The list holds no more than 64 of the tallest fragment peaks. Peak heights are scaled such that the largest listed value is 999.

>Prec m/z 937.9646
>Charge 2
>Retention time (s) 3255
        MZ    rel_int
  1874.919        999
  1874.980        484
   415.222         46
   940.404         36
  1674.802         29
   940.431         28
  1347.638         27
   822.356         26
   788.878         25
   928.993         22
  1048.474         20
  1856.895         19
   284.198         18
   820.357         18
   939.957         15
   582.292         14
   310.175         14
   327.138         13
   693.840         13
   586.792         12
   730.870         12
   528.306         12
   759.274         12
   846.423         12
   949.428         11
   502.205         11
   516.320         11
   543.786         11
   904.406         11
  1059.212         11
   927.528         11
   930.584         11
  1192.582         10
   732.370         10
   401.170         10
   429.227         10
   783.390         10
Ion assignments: y2 310.175; b4 415.222; b5 528.306; y12^2 730.870; b14^2 783.390; y6 820.357; y8 1048.474; y11 1347.638; y14 1674.802
Top candidate: VTVDINGKVETDMYYK [fairly confident, 90%]
Modifications: none
Monoisotopic mass: 1873.9132 Da
Mass error: +0.8 ppm
Explained intensity: 9%
Backbone bonds with an ion: 6 of 15
Protein: DUF4403 family protein (D1632_02545, A0A3M7LI18)
Position in protein: 400-415
Organism: Chryseobacterium nematophagum

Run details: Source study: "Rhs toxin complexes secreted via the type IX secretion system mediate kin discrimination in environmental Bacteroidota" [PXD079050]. This one is from Chryseobacterium nematophagum. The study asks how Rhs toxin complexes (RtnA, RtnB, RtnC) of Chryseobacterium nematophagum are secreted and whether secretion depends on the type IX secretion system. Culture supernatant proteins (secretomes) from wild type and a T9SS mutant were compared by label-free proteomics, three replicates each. The sample: material: culture supernatant (secreted proteins); genotype: wild type; time: overnight culture; extract: TCA precipitation. Proteolysis: trypsin. Instrument: timsTOF HT.